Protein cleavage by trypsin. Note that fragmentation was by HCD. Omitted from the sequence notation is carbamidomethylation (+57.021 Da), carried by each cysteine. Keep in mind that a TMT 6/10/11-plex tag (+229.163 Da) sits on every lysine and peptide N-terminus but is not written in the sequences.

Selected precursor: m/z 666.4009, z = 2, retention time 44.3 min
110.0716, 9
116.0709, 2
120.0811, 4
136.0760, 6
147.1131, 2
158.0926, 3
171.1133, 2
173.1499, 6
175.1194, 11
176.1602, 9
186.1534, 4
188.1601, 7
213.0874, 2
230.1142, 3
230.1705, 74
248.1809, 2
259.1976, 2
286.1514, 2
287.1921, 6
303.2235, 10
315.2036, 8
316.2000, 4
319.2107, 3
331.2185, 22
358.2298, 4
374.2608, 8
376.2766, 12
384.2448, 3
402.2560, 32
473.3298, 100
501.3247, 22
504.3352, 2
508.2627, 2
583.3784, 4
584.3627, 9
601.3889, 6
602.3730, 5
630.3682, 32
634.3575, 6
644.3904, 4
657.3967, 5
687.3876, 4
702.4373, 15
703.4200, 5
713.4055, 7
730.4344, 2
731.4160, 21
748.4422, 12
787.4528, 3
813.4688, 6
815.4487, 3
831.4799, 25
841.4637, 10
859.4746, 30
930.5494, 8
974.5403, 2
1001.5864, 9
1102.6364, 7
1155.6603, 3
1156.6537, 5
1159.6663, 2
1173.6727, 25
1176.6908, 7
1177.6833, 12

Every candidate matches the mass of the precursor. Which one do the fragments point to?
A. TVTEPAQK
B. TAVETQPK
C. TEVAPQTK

It's B: TAVETQPK.

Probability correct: 99%
What each peak is: 376.2766 y1, 473.3298 y2, 601.3889 y3, 702.4373 y4, 831.4799 y5, 930.5494 y6, 1001.5864 y7, 331.2185 b1, 402.2560 b2, 501.3247 b3, 630.3682 b4, 731.4160 b5, 859.4746 b6, 583.3784 y3-18, 584.3627 y3-17, 813.4688 y5-18, 384.2448 b2-18, 713.4055 b5-18, 841.4637 b6-18, 303.2235 a1, 374.2608 a2, 602.3730 a4, 703.4200 a5, 657.3967 precursor-18^2, 171.1133 internal AV, 230.1142 internal TQ, 230.1705 whole tag